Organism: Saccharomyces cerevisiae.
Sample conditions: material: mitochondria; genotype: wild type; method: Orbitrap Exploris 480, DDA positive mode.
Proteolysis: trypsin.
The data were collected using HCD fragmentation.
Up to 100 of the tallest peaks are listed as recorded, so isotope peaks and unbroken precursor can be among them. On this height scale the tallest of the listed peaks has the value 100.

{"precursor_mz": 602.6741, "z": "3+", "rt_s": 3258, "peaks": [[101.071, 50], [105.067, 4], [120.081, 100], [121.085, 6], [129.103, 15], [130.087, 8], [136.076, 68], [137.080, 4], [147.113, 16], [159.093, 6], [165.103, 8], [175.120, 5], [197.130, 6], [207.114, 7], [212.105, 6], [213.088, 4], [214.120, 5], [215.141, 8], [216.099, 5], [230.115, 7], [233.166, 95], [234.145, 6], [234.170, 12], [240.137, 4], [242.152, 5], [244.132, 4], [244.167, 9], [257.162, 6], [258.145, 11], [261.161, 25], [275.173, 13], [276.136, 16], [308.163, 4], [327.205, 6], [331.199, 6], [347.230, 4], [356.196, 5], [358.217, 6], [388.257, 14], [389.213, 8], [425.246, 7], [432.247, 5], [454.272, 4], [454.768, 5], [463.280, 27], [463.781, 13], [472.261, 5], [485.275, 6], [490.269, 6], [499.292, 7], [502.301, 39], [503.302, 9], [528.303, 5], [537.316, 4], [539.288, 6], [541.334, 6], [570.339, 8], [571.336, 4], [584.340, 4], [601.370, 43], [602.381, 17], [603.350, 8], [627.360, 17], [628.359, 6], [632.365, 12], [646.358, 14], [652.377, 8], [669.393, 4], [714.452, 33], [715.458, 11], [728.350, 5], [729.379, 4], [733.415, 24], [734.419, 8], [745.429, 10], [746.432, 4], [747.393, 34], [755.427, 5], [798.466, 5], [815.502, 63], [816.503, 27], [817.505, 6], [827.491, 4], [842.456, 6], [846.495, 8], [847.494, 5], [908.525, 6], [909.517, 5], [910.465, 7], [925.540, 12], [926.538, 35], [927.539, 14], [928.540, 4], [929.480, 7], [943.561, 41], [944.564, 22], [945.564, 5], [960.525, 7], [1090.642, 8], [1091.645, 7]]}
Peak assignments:
* 147.113 = y1
* 244.167 = y2
* 331.199 = y3
* 432.247 = y4
* 632.365 = y6
* 733.415 = y7
* 846.495 = y8
* 258.145 = b2
* 499.292 = b4
* 646.358 = b5
* 745.429 = b6
* 960.525 = b8
* 129.103 = y1-H2O
* 130.087 = y1-NH3
* 528.303 = y5-NH3
* 240.137 = b2-H2O
* 101.071 = imm(Q)
* 120.081 = imm(F)
* 121.085 = imm(F) isotope
* 734.419 = y7 isotope
* 746.432 = b6 isotope
* 847.494 = y8 isotope
Peptide: KEQLFVSQLTSITSPK - firm, 99%
PTMs: none
Molecular formula: C81H136N20O26
Monoisotopic mass: 1804.9935 Da
Precursor mass error: +3.9 ppm
Matched intensity: 25%
Bonds covered: 11 of 15
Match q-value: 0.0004
Protein's organism: Saccharomyces cerevisiae
Measured neutral mass: 1805.000 Da